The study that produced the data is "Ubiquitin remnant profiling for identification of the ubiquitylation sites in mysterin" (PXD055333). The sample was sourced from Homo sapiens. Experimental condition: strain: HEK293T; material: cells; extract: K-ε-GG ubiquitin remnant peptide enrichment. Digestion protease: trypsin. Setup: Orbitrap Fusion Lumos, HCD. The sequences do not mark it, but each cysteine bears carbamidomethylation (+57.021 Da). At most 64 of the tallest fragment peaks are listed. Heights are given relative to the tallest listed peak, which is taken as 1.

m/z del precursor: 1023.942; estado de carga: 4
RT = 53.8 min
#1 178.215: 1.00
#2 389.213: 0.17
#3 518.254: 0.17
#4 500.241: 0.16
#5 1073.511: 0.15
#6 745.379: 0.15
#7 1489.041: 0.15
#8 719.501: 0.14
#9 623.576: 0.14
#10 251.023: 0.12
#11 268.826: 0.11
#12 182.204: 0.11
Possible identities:
* ETPWHGQGQGQDQDQDQDQGQGPSQESAAEQGAVEK(+114.04)Q: tentative
Peak identities: y2 = 389.213, y3-H2O = 500.241, y3 = 518.254, y6 = 745.379, y9 = 1073.511